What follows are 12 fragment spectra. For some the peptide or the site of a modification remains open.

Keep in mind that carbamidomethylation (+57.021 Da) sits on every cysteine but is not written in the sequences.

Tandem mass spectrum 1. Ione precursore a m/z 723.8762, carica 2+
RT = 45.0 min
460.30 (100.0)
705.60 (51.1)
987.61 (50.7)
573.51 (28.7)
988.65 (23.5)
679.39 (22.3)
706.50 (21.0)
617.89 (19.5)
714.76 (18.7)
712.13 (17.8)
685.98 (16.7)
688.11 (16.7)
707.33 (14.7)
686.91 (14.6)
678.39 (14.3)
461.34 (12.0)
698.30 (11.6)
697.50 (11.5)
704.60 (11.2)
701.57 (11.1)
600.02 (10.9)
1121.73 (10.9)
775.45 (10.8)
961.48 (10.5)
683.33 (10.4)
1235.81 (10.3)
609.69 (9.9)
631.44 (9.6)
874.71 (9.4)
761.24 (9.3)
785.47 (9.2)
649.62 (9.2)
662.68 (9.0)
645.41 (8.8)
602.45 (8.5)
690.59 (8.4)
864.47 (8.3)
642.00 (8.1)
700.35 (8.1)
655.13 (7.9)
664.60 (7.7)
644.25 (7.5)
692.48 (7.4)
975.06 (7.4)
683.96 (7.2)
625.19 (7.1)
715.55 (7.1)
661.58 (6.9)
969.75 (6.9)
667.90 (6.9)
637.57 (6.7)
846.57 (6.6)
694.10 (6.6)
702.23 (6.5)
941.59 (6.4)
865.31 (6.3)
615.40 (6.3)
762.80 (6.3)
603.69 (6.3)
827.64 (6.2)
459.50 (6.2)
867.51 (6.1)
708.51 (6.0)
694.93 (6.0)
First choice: VLLDCCIIPSTR
Assignment confidence: 0.99
Formula: C61H107N17O19S2
Mass error: +0.5 ppm
From protein: Transient receptor potential cation channel subfamily A member 1 (TRPA1, A0A8C0MMB3)
Neutral mass: 1445.738 Da
Peak assignments: {"y4": 460.30, "y4 isotope": 461.34, "y5": 573.51, "y10^2": 617.89, "b7": 874.71, "b8-H2O": 969.75, "b8": 987.61, "b8 isotope": 988.65, "y9": 1121.73}

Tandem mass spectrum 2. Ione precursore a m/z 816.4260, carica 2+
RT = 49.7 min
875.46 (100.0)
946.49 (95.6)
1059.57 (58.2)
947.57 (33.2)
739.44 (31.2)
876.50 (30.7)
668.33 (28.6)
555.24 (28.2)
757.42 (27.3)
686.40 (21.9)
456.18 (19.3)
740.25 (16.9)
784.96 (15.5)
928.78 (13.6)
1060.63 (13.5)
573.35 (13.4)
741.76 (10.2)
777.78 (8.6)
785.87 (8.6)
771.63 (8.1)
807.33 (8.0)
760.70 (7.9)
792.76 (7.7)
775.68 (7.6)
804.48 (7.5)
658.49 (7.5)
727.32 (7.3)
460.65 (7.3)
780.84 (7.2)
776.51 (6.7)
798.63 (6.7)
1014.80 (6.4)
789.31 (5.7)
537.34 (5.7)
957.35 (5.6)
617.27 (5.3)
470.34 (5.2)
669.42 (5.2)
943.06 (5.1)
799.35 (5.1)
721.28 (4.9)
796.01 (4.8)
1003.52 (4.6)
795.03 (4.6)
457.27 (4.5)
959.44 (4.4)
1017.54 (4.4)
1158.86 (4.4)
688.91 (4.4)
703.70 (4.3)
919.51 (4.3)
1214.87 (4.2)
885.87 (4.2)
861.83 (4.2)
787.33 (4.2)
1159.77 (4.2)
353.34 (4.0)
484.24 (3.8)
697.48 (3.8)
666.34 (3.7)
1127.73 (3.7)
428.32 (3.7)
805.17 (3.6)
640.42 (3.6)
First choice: SVTDAVIAPLCSSVGR
Assignment confidence: 0.90
Formula: C68H118N20O24S
Mass error: +1.6 ppm
From protein: Caveolin-2 (CAV2, O46550)
Neutral mass: 1630.837 Da
Peak assignments: {"b5-H2O": 456.18, "b5-H2O isotope": 457.27, "b6-H2O": 555.24, "b6": 573.35, "a7": 658.49, "b7-H2O": 668.33, "b7-H2O isotope": 669.42, "b7": 686.40, "b8-H2O": 739.44, "b8-H2O isotope": 740.25, "b8": 757.42, "parent-H2O^2": 807.33, "y8": 875.46, "y8 isotope": 876.50, "y9": 946.49, "y9 isotope": 947.57, "y10": 1059.57, "y10 isotope": 1060.63, "b11": 1127.73}

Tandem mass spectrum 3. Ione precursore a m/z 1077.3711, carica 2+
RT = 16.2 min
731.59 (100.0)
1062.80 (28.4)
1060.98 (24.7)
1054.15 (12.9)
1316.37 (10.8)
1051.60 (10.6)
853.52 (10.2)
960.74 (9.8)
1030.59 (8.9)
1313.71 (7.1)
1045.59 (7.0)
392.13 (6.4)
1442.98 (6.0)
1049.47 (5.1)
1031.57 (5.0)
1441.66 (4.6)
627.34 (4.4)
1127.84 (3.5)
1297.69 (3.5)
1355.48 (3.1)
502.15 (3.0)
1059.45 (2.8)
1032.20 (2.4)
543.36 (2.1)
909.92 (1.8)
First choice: unassigned
Neutral mass: 2152.728 Da

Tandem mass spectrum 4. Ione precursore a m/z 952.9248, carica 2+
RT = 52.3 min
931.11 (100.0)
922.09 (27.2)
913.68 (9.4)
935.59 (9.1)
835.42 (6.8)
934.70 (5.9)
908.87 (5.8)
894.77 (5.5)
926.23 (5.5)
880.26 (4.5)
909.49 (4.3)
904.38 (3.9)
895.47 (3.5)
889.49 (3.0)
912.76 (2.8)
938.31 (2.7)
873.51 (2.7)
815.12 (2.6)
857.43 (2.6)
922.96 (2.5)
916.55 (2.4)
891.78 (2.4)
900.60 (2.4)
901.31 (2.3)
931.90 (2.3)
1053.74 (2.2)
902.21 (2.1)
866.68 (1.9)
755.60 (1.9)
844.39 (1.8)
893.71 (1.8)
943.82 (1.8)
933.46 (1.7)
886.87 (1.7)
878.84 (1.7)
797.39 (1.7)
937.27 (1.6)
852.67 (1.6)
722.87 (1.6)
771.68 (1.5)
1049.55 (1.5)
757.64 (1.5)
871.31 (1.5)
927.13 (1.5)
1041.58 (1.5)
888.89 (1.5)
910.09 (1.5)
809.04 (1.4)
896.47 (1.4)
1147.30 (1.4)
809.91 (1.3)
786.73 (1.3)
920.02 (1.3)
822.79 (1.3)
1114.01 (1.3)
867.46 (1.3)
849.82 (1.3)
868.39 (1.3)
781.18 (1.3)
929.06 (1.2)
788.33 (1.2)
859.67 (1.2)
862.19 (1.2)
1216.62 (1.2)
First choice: none found
Neutral mass: 1903.835 Da

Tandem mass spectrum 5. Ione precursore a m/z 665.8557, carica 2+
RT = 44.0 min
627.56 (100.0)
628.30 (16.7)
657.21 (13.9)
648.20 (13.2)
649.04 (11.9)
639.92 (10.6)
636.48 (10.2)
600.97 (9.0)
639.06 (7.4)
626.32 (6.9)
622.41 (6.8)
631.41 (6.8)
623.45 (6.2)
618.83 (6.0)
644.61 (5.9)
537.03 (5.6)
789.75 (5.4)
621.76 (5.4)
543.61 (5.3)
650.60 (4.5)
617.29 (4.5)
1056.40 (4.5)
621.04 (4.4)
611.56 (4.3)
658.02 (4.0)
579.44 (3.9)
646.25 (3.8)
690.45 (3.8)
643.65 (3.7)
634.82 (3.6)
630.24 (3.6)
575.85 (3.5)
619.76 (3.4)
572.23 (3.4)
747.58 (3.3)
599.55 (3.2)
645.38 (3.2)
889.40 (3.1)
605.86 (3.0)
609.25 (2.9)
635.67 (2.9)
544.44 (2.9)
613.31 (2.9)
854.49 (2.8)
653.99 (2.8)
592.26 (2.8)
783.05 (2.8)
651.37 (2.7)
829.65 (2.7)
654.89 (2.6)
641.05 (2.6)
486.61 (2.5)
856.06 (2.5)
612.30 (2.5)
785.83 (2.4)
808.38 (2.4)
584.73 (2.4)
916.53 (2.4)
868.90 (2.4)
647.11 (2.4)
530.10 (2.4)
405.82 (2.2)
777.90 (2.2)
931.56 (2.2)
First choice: not identified
Neutral mass: 1329.697 Da

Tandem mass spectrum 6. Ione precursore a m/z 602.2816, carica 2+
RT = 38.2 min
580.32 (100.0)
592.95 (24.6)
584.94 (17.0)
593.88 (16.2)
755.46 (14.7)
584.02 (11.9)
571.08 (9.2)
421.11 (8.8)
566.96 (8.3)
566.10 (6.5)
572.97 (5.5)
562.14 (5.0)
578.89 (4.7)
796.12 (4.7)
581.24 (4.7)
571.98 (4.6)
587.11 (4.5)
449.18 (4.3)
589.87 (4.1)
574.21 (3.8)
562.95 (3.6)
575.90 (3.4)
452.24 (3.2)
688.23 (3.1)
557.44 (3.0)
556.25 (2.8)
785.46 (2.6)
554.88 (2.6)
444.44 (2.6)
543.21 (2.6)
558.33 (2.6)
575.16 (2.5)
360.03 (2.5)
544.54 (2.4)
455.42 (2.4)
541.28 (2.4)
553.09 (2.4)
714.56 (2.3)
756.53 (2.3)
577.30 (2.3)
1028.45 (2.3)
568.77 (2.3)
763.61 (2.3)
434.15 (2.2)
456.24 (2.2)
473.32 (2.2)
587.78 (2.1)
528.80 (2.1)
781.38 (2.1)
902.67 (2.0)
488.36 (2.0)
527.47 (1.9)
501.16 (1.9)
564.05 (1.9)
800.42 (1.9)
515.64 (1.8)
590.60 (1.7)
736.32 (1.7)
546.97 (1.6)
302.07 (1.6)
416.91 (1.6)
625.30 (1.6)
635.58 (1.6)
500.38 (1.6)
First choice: no confident match
Neutral mass: 1202.549 Da

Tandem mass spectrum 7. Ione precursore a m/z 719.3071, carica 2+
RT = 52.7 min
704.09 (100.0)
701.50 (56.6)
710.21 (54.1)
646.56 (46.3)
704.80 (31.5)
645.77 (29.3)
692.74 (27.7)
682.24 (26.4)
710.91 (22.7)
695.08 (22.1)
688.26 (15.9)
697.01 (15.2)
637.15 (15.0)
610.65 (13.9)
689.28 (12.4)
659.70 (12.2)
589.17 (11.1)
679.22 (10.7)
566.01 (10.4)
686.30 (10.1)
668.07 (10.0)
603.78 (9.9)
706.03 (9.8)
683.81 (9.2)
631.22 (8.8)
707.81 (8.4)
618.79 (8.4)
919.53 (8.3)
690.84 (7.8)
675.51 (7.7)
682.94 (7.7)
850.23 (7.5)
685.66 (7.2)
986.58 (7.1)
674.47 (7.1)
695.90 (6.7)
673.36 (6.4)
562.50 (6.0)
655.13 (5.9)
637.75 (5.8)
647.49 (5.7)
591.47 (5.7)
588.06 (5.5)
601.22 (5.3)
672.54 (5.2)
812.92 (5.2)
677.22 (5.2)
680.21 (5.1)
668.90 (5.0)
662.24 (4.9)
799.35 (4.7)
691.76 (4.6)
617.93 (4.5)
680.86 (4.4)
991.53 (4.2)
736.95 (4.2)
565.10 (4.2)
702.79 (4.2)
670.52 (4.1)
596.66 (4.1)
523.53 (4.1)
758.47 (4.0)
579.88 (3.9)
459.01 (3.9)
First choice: none found
Neutral mass: 1436.600 Da

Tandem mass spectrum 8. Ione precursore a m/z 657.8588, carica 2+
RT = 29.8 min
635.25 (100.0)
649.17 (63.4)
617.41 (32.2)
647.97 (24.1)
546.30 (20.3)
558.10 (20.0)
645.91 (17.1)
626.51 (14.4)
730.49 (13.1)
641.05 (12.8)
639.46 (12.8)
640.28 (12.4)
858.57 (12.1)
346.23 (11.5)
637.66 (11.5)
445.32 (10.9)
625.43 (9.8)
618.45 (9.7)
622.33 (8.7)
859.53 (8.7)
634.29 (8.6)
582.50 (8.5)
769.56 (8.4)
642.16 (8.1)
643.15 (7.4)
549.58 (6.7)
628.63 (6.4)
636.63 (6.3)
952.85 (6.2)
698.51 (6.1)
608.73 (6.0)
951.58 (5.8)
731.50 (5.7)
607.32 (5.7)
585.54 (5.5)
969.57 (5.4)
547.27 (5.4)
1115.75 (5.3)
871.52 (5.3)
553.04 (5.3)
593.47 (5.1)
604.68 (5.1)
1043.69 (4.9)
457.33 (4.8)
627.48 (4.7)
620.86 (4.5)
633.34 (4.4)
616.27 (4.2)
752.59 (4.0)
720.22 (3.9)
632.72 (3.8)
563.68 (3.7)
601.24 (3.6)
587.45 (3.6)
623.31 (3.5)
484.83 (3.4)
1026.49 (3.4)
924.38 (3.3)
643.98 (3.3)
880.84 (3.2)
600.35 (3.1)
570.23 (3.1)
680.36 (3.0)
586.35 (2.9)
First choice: IPFSTIYFQAK
Assignment confidence: 0.35
Other possibilities: QEQAKLNEARK, probability 0.10; none of these, probability 0.55
Another sequence also explains some of the peaks.
Neutral mass: 1313.703 Da
Peak assignments, assuming the first: {"y3": 346.23, "b4": 445.32, "b5": 546.30, "b5 isotope": 547.27, "parent-H2O^2": 649.17, "y6": 769.56, "b8-H2O": 951.58, "b8": 969.57}

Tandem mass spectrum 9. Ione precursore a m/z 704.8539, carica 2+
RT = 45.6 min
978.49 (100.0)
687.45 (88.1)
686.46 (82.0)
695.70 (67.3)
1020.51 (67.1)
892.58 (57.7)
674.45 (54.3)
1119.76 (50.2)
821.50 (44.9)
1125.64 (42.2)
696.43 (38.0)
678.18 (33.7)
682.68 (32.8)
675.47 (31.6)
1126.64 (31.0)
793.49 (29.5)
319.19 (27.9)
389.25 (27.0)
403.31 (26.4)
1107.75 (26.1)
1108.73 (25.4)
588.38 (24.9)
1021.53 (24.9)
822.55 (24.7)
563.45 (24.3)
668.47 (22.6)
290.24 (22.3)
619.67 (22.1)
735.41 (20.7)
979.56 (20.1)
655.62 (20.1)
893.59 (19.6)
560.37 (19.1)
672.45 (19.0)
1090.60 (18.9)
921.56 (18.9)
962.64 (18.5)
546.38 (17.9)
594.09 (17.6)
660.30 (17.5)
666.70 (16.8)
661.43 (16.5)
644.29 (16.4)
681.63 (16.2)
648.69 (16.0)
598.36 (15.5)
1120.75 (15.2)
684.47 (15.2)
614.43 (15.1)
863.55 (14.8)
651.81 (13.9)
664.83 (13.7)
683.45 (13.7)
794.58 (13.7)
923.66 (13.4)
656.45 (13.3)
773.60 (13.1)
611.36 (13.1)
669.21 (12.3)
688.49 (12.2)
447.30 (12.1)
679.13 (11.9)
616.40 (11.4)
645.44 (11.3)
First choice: IGIFGQDEDVTSK
Assignment confidence: 0.80
Other possibilities: none of these, probability 0.20
Neutral mass: 1407.693 Da
Peak assignments: {"a4": 403.31, "y10^2": 563.45, "b6-H2O": 598.36, "b6": 616.40, "y6": 678.18, "y6 isotope": 679.13, "parent-H2O^2": 695.70, "y7": 793.49, "y7 isotope": 794.58, "y8": 921.56, "y9": 978.49, "y9 isotope": 979.56, "y10": 1125.64, "y10 isotope": 1126.64}

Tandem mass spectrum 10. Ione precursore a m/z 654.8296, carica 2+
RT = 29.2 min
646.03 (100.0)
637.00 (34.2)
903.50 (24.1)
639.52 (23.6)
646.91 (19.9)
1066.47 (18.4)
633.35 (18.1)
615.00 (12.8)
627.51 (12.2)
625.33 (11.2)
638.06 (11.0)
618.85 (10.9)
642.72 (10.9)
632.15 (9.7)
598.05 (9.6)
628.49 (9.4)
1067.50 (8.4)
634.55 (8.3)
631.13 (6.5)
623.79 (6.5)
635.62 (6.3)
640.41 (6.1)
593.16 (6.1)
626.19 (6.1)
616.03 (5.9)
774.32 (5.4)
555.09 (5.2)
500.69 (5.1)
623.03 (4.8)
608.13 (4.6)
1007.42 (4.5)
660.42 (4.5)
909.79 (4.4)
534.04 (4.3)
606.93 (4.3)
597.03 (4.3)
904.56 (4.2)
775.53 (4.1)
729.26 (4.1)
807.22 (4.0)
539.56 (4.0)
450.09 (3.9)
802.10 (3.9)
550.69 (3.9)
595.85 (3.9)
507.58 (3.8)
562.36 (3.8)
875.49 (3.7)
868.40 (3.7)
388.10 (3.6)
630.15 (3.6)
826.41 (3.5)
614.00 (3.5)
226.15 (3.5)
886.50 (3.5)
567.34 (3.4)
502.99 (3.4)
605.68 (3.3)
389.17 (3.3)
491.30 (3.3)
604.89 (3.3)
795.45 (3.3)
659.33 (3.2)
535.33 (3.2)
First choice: unidentified
Neutral mass: 1307.645 Da

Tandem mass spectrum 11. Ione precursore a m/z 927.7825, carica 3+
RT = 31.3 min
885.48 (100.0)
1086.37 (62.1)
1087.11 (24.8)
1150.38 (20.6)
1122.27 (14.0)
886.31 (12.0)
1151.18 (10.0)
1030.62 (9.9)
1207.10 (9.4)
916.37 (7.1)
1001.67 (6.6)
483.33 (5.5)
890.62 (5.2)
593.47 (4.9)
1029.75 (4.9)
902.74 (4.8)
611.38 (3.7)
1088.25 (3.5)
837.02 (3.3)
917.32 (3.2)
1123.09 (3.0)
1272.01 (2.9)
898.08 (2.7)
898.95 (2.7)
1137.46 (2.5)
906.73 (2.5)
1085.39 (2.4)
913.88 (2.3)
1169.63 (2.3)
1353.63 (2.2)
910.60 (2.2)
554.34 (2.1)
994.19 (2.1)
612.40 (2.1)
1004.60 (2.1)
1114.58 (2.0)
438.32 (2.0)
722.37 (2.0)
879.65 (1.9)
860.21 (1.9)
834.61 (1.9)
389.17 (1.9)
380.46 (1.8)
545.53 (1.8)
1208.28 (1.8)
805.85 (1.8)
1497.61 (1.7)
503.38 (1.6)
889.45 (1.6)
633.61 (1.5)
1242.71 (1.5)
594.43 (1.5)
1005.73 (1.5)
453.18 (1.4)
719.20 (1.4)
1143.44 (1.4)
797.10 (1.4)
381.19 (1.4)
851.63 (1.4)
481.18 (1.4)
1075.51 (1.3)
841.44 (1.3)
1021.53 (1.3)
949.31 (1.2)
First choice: unassigned
Neutral mass: 2780.326 Da

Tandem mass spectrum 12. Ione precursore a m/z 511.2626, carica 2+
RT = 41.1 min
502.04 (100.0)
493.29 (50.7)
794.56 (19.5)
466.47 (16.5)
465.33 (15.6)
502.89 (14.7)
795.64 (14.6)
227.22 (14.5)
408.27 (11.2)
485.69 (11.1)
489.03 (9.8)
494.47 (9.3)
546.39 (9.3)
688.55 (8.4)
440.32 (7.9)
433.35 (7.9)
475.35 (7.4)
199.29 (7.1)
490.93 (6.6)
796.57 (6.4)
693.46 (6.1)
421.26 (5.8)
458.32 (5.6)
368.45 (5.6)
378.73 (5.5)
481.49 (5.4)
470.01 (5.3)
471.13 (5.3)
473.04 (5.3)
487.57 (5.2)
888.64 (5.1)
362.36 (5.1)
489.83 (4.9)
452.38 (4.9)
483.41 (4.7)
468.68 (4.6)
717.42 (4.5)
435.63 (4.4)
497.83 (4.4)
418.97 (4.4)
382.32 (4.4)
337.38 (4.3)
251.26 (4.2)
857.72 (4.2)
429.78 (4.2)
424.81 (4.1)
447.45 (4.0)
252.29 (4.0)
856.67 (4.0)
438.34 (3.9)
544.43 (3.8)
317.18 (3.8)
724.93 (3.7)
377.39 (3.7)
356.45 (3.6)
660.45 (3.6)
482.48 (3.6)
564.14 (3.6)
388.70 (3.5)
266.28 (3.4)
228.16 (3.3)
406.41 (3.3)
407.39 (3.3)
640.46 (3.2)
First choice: no reliable match
Neutral mass: 1020.511 Da

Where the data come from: The sample material stems from Canis lupus familiaris. The sample: treatment: GST-galectin 8 pull-down; extract: apical biotinylation and two-step affinity purification. Enzyme used for proteolysis: trypsin. Fragmentation: CID; instrument: LTQ Orbitrap Elite. Low-resolution MS/MS; allow 0.5 m/z on fragment masses.